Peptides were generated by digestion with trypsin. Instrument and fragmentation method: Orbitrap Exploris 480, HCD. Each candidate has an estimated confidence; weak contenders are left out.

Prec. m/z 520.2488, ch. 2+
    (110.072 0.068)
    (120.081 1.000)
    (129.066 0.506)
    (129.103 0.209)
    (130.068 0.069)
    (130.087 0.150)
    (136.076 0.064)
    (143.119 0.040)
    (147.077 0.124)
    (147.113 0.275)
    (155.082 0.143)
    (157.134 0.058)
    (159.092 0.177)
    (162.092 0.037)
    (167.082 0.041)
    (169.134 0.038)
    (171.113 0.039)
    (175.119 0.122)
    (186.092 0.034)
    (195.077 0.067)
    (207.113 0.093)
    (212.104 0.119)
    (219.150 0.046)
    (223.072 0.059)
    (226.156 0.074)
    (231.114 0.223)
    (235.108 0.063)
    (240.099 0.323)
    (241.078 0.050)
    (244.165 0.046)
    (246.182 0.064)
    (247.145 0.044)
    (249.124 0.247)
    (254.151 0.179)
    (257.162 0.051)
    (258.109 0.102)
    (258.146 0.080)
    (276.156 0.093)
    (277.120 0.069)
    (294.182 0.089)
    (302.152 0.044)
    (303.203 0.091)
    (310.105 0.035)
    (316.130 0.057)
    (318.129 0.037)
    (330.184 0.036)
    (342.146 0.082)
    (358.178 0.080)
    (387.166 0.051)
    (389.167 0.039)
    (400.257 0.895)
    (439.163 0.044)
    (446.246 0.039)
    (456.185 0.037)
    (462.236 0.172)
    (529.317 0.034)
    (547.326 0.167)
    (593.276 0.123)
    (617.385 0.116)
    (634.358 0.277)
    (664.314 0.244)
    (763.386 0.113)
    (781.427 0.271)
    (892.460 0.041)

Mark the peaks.
imm(F) 120.081 | y1-18 129.103 | y1-17 130.087 | y1 147.113 | imm(W) 159.092 | a2 249.124 | y2-18 258.146 | y2 276.156 | b2 277.120 | int. VAM 302.152 | b3-18 358.178 | int. AMW 389.167 | y3 462.236 | y4 593.276 | y5 664.314 | y6 763.386

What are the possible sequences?
EFVAMWEK
Estimated probability: 99%
Other contenders: none found
Likely interfering peptide: EQFSFPGVK, 2+, precursor 519.77. Ions: y2 246.182 | b2 258.109 | y3 303.203 | y4 400.257 | y5 547.326 | y6 634.358 | y7 781.427